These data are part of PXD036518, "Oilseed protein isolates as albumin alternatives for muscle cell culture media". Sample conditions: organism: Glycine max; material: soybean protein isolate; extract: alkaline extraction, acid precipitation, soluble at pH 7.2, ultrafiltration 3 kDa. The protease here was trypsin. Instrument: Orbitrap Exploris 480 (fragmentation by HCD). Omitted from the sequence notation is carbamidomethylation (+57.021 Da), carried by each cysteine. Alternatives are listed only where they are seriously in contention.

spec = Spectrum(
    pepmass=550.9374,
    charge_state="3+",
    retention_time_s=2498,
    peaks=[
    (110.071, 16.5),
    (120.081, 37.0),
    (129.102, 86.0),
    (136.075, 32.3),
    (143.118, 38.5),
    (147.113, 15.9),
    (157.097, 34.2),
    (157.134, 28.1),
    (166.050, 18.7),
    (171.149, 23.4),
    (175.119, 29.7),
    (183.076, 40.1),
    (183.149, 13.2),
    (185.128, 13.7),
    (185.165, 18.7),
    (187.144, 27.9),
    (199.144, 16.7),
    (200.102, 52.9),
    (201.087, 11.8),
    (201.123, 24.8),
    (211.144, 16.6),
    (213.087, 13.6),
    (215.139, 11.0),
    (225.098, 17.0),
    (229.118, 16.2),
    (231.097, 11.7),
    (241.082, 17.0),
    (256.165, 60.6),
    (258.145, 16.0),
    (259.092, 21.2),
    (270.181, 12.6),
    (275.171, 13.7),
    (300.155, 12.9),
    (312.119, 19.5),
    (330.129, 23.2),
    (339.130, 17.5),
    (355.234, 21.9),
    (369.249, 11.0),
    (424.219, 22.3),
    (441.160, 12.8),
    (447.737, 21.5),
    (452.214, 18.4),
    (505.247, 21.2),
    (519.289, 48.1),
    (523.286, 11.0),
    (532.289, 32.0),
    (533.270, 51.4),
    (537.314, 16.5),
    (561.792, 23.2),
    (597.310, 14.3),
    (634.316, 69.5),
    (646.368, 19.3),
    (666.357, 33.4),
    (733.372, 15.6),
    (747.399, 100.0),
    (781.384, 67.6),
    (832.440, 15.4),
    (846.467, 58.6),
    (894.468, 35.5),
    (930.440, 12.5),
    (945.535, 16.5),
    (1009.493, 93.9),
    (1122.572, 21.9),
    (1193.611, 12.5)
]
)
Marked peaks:
120.081: imm(F)
175.119: y(1)
183.076: b(2)-NH3
200.102: b(2)
300.155: AID internal
312.119: b(3)-NH3
330.129: EEA internal
441.160: b(4)-NH3
447.737: y(7)(2+)
505.247: y(8)(2+)
537.314: y(4)
561.792: y(9)(2+)
597.310: y(10)(2+)
666.357: y(5)
781.384: y(6)
894.468: y(7)
1009.493: y(8)
1122.572: y(9)
1193.611: y(10)
Candidates, best first:
* AQEEAIDIDESKFR - 0.99
Modifications: none
Error: +0.4 ppm
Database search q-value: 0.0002
Species: Glycine max
Residues the ladder does not order: A1-Q2, S11-F13
Probably co-isolated: GVVVIDGSTVR (2+, m/z 551.32): b(2) 157.097, b(3) 256.165, b(4) 355.234, y(5) 519.289, y(6) 634.316, y(7) 747.399, y(8) 846.467, y(9) 945.535